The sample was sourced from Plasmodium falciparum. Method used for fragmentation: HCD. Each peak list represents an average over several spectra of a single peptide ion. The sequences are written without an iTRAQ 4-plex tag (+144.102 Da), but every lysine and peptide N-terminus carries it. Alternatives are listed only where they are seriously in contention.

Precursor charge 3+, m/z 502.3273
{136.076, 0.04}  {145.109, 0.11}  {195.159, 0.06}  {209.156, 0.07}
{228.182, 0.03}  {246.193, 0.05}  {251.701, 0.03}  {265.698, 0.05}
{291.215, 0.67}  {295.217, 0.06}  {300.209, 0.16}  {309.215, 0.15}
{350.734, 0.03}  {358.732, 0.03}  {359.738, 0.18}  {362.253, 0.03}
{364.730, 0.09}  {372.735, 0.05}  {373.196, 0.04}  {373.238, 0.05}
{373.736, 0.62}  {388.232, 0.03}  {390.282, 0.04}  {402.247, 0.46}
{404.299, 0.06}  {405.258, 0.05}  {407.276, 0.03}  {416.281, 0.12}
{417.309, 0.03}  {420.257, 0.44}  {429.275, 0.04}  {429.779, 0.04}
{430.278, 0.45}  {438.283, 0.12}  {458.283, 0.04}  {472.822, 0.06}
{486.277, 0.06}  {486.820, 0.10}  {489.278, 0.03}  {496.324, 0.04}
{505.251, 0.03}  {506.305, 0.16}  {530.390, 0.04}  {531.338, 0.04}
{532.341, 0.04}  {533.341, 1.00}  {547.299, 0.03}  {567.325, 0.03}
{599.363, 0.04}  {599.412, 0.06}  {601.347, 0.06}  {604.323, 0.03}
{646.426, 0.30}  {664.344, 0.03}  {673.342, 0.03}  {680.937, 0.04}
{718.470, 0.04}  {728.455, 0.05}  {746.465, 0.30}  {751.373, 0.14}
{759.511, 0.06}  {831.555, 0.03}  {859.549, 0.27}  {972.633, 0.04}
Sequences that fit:
  KLSELILEK (confident)
Modifications: only the fixed ones | Elemental formula: C61[13C]9H125N14[15N]3O18 | Intensity explained: 73% | Backbone bonds with an ion: 8 of 8 | Residues whose order the peaks leave open: none
Assigned peaks: y1 (291.215), y2 (420.257), y3 (533.341), y4 (646.426), y5 (759.511), b1 (417.309), b1^2+ (209.156), b2 (530.390), b2^2+ (265.698), b3^2+ (309.215), b4 (746.465), b4^2+ (373.736), b5 (859.549), b5^2+ (430.278), b6 (972.633), b6^2+ (486.820), y2-H2O (402.247), b3-H2O (599.412), b3-H2O^2+ (300.209), b4-H2O (728.455), b4-H2O^2+ (364.730), a4 (718.470), a5 (831.555), p-H2O^3+ (496.324), cleaved tag (145.109)